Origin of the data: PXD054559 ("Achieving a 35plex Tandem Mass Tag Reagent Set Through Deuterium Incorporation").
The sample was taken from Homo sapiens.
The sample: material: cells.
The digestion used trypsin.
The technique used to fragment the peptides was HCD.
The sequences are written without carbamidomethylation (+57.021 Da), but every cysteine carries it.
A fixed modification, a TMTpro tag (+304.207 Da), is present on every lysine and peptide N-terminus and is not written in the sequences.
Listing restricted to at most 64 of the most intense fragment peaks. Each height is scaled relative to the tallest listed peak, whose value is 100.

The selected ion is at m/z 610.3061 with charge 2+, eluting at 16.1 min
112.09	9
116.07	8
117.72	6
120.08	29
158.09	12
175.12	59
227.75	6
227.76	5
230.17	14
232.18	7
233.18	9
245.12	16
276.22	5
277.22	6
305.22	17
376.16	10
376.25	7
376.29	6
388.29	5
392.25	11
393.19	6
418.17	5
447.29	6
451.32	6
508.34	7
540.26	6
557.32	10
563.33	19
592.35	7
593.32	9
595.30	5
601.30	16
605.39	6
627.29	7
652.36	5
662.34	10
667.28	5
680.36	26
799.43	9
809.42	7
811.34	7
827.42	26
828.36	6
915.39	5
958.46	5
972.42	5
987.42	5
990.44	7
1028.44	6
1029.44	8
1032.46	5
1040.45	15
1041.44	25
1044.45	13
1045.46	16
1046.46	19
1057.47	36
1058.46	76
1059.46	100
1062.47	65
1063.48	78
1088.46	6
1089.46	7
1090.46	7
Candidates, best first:
1) SNSSFMSR: 99%
Molecular formula: C44[13C]7H83N13[15N]2O17S
Theoretical neutral mass: 1218.5988 Da
Cleavages seen: 6 of 7
Neutral mass: 1218.598 Da
Residues the ladder does not order: N2-S3
Assignments:
112.09	9 "immonium R-NH3"
116.07	8 "?"
117.72	6 "?"
120.08	29 "immonium F"
158.09	12 "y(1)-NH3"
175.12	59 "y(1)"
227.75	6 "?"
227.76	5 "?"
230.17	14 "?"
232.18	7 "?"
233.18	9 "?"
245.12	16 "y(2)-NH3"
276.22	5 "?"
277.22	6 "?"
305.22	17 "intact tag"
376.16	10 "y(3)-NH3"
376.25	7 "?"
376.29	6 "?"
388.29	5 "?"
392.25	11 "b(1)"
393.19	6 "y(3)"
418.17	5 "?"
447.29	6 "?"
451.32	6 "?"
508.34	7 "?"
540.26	6 "y(4)"
557.32	10 "?"
563.33	19 "?"
592.35	7 "?"
593.32	9 "b(3)"
595.30	5 "?"
601.30	16 "p-H2O 2+"
605.39	6 "?"
627.29	7 "y(5)"
652.36	5 "a(4)"
662.34	10 "b(4)-H2O"
667.28	5 "?"
680.36	26 "b(4)"
799.43	9 "a(5)"
809.42	7 "b(5)-H2O"
811.34	7 "y(7)-NH3"
827.42	26 "b(5)"
828.36	6 "y(7)"
915.39	5 "?"
958.46	5 "b(6)"
972.42	5 "?"
987.42	5 "?"
990.44	7 "?"
1028.44	6 "?"
1029.44	8 "?"
1032.46	5 "?"
1040.45	15 "?"
1041.44	25 "?"
1044.45	13 "?"
1045.46	16 "?"
1046.46	19 "?"
1057.47	36 "?"
1058.46	76 "?"
1059.46	100 "?"
1062.47	65 "?"
1063.48	78 "?"
1088.46	6 "?"
1089.46	7 "?"
1090.46	7 "?"